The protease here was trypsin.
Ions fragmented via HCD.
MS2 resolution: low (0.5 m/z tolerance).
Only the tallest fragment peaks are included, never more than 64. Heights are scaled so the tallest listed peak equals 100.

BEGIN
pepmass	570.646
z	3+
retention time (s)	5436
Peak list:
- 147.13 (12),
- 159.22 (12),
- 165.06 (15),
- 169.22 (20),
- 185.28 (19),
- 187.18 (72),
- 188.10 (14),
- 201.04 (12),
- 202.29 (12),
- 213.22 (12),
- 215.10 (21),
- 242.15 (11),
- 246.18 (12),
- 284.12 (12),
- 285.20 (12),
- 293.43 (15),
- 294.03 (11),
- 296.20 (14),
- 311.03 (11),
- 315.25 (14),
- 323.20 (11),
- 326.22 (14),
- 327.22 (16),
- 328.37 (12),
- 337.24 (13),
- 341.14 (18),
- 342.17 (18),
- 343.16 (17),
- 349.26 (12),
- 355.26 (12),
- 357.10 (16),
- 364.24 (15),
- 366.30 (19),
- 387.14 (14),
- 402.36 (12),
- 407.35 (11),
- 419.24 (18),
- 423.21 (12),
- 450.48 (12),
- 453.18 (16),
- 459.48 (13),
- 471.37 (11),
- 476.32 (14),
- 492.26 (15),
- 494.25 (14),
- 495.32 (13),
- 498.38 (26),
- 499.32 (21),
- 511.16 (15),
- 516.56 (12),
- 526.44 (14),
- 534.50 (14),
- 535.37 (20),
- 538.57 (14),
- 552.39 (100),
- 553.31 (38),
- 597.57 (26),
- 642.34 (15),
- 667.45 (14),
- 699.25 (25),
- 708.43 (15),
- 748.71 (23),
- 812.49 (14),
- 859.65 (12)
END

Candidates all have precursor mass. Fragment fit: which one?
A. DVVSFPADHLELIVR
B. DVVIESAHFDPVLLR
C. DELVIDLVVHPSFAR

Option B. Match counts for b and y ions: 5 for A, 11 for B and 2 for C.

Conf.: near certain, 99%
Marked peaks: 859.65 y7, 534.50 y9^2 +AH, 642.34 y11^2 +ES, 748.71 y13^2 +VI, 215.10 b2 +DV, 296.20 b3-18, 187.18 a2